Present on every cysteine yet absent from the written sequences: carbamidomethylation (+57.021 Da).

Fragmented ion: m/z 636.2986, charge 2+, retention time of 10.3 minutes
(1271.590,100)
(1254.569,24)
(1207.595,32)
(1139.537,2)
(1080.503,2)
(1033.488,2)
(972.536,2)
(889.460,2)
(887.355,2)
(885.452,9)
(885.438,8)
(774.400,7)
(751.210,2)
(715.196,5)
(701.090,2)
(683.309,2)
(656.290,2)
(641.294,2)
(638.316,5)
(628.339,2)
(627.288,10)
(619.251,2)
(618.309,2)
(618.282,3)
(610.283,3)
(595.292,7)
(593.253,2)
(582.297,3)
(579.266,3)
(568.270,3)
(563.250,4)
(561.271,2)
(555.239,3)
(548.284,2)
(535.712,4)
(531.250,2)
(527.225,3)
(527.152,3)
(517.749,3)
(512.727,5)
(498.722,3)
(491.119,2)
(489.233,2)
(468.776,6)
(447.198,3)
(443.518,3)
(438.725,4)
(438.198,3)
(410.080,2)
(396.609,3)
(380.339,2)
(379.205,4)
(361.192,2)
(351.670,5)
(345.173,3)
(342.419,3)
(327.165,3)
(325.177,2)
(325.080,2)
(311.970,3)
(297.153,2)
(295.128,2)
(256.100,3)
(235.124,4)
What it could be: {"HTM(+15.99)LHEQMTK": 0.90}
Modifications: oxidation on M3
Chemical formula: C52H86N16O17S2
Calculated mass: 1270.5798 Da
Intensity explained: 10%
Protein: Citrate synthase (gltA, Q57CZ1)
Position in protein: 111-120
Organism: Brucella abortus
Stretches of unproven order: H1-T2, M3-Q7
Fragment annotation: 361.192 y3-H2O, 379.205 y3, 438.198 b7-H2O^2, 447.198 b7^2, 512.727 b8^2, 563.250 b9^2, 618.282 b5-H2O, 627.288 p-H2O^2, 1033.488 y8

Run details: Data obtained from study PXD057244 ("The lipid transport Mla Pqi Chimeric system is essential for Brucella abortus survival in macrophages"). The biological source of the sample is Brucella abortus. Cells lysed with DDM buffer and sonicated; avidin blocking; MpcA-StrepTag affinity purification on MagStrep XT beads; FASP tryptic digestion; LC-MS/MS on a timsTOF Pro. Recorded for this sample: material: cell lysate; extract: Strep-tag affinity pull-down of MpcA (MagStrep XT beads). The digestion used trypsin. Acquisition was done on timsTOF Pro.